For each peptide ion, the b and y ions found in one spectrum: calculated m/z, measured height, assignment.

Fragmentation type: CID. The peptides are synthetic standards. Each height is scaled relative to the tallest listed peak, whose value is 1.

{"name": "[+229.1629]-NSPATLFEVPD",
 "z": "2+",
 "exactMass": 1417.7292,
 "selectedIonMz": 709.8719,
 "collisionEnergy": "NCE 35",
 "peak_list": [[231.098, 0.370, "y2"], [330.166, 0.040, "y3"], [431.245, 0.010, "b2"], [459.209, 0.010, "y4"], [599.335, 0.050, "b4"], [606.277, 0.050, "y5"], [700.383, 0.070, "b5"], [813.467, 0.130, "b6"], [960.535, 0.050, "b7"], [1089.578, 0.120, "b8"], [1188.646, 1.000, "b9"]]}

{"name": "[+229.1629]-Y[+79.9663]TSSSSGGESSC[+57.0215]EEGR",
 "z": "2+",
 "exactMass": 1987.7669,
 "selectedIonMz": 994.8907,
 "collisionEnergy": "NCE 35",
 "peak_list": [[361.183, 0.120, "y3"], [473.200, 0.290, "b1"], [477.185, 0.010, "y8++"], [490.226, 0.090, "y4"], [574.248, 0.150, "b2"], [650.256, 0.210, "y5"], [661.280, 0.070, "b3"], [708.271, 0.050, "y14++"], [737.288, 0.370, "y6"], [748.312, 0.060, "b4"], [758.794, 0.030, "y15++"], [824.320, 1.000, "y7"], [835.344, 0.080, "b5"], [922.376, 0.310, "b6"], [953.363, 0.210, "y8"], [979.397, 0.150, "b7"], [1010.384, 0.240, "y9"], [1036.419, 0.120, "b8"], [1067.406, 0.570, "y10"], [1154.438, 0.410, "y11"], [1165.461, 0.750, "b9"], [1241.470, 0.290, "y12"], [1252.493, 0.090, "b10"], [1328.502, 0.220, "y13"], [1339.525, 0.020, "b11"], [1415.534, 0.240, "y14"], [1499.556, 0.090, "b12"], [1516.582, 0.290, "y15"], [1628.599, 0.210, "b13"], [1757.641, 0.220, "b14"], [1814.662, 0.140, "b15"]]}

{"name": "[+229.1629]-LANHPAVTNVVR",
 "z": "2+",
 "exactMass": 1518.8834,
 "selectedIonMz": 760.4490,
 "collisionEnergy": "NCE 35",
 "peak_list": [[343.254, 0.200, "b1"], [344.211, 0.060, "y6++"], [373.256, 0.020, "y3"], [379.730, 0.010, "y7++"], [414.291, 0.160, "b2"], [417.245, 0.050, "b6++"], [466.779, 0.080, "b7++"], [487.299, 0.050, "y4"], [496.785, 0.010, "y9++"], [517.303, 0.030, "b8++"], [528.334, 0.290, "b3"], [553.807, 0.020, "y10++"], [574.325, 0.180, "b9++"], [588.346, 0.120, "y5"], [589.325, 0.050, "y11++"], [623.859, 0.280, "b10++"], [665.393, 0.590, "b4"], [673.393, 0.150, "b11++"], [687.415, 0.050, "y6"], [833.483, 0.090, "b6"], [855.505, 1.000, "y8"], [932.552, 0.160, "b7"], [992.564, 0.280, "y9"], [1033.599, 0.020, "b8"], [1106.607, 0.240, "y10"], [1147.642, 0.050, "b9"], [1177.644, 0.360, "y11"], [1246.711, 0.050, "b10"], [1345.779, 0.190, "b11"]]}